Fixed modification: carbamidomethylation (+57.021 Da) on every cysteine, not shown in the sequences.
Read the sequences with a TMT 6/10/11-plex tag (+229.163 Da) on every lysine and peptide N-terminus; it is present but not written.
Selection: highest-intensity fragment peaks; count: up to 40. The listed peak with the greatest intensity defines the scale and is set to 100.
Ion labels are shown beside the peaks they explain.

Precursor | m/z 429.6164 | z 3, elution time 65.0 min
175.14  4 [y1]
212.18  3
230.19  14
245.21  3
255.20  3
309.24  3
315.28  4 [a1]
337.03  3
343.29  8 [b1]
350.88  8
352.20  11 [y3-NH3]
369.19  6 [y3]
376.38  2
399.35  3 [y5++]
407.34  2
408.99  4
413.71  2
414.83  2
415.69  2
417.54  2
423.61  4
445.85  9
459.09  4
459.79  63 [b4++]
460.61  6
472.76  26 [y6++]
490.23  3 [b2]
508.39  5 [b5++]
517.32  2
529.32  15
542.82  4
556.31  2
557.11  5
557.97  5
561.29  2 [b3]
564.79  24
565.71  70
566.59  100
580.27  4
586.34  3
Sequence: IFAKPPR
Confidence: very strong, 99%
Elemental formula: C56[13C]8H105N13[15N]2O12
Precursor mass error: -0.2 ppm
Share of listed intensity explained: 31%
Neutral mass: 1285.827 Da

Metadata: The sample originates from Paratrimastix pyriformis. Sample conditions: material: cells; tmt channels: differential centrifugation subcellular fractions (LOPIT). Proteolysis was carried out with trypsin. Acquisition details: instrument Orbitrap Fusion, fragmentation CID. Expect fragment mass errors of up to 0.5 m/z.